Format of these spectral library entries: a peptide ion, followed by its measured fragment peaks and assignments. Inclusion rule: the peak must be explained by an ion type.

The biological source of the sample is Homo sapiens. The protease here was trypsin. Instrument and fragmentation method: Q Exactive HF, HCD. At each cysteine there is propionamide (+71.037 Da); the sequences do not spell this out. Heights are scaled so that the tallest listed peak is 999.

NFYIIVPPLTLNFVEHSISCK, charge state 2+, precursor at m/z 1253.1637
201.123 30 SI internal
234.124 44 a2
262.119 109 b2
277.156 37 YI internal
390.240 32 YII internal
424.224 27 FYI internal
425.181 441 b3
510.271 28 a4
521.238 47 b4-NH3
538.267 403 b4
623.355 40 a5
651.351 170 b5
745.367 51 y6
750.424 45 b6
874.415 42 y7
878.459 251 y15^2+
1120.558 35 y9
1234.592 39 y10
1448.737 35 y12
1658.863 76 y14
1737.903 83 y15-H2O
1755.921 999 y15
1854.996 105 y16
1968.066 57 y17
Chance of being right: 99%

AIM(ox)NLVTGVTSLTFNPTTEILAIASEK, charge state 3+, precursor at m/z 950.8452
434.224 309 y4
531.293 127 a5
542.268 165 b5-NH3
547.303 216 y5
559.294 351 b5
618.346 182 y6
636.855 176 y12^2+
658.359 206 b6
731.431 219 y7
915.504 193 b9
1074.602 234 y10
1175.647 154 y11
1254.692 150 y12-H2O
1272.705 999 y12
1386.752 373 y13
1533.824 193 y14
1634.853 138 y15
Chance of being right: 99%

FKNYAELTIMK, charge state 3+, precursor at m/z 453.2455
102.055 297 imm(E)
104.054 123 imm(M)
120.081 999 imm(F)
129.103 545 y1-H2O
130.086 182 y1-NH3
136.076 461 imm(Y)
147.113 434 y1
187.144 340 LT-CO internal
197.128 193 LT-H2O internal
215.139 387 LT internal
243.134 113 EL internal
278.154 525 y2
391.241 191 y3
492.288 367 y4
553.277 125 b4
605.371 242 y5
716.396 126 y6-H2O
734.413 238 y6
753.358 131 b6
Chance of being right: 99%

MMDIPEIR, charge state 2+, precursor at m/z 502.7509
70.066 203 imm(P)
84.045 117 imm(E-H2O)
86.097 999 imm(L/I)
102.055 42 imm(E)
104.053 166 imm(M)
175.119 102 y1
235.092 79 a2
288.203 74 y2
378.116 81 b3
514.298 137 y4
627.380 90 y5
742.410 138 y6
873.454 52 y7
Chance of being right: 99%